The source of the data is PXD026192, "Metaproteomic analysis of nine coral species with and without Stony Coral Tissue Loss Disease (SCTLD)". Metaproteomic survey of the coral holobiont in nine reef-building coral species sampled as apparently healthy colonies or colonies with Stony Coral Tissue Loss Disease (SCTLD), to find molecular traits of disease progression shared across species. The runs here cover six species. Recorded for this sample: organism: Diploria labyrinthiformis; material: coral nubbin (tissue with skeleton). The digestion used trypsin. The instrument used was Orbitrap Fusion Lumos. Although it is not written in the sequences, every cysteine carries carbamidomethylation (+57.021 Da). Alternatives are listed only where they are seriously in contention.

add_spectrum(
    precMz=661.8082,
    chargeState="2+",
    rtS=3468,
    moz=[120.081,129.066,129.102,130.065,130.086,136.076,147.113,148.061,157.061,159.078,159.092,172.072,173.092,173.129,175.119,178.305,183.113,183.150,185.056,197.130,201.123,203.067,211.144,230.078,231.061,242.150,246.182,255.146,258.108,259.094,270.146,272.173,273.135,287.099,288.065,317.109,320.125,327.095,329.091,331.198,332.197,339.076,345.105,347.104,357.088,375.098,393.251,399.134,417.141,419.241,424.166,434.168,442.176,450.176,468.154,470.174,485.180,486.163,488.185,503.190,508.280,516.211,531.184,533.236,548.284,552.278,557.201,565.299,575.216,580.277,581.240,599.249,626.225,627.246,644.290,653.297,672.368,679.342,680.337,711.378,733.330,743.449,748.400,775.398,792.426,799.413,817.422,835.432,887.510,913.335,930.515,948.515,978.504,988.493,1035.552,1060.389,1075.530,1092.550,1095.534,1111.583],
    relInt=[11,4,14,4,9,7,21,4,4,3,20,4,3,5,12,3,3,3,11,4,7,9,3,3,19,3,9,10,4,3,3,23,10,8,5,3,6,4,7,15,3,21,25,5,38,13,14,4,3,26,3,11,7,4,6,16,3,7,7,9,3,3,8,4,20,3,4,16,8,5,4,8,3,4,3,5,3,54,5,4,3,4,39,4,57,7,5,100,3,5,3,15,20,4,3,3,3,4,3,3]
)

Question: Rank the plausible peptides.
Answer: DDNWLNGDFVK 0.99

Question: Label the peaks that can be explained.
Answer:
792.426	y7
679.342	y6
345.105	b3
147.113	y1
978.504	y8
159.092	immonium W
231.061	b2
565.299	y5
129.102	y1-H2O
393.251	y3
120.081	immonium F
434.168	int NGDF
203.067	a2
503.190	a4
130.086	y1-NH3
246.182	y2
531.184	b4
287.099	int NGD
320.125	int GDF
913.335	b8-NH3
653.297	precursor-NH3 2+
1092.550	y9
327.095	b3-H2O
775.398	y7-NH3
627.246	b5-NH3
317.109	a3
508.280	y4
1075.530	y9-NH3

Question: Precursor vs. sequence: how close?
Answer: Compared with the calculated m/z (661.8042), the error amounts to +6.0 ppm.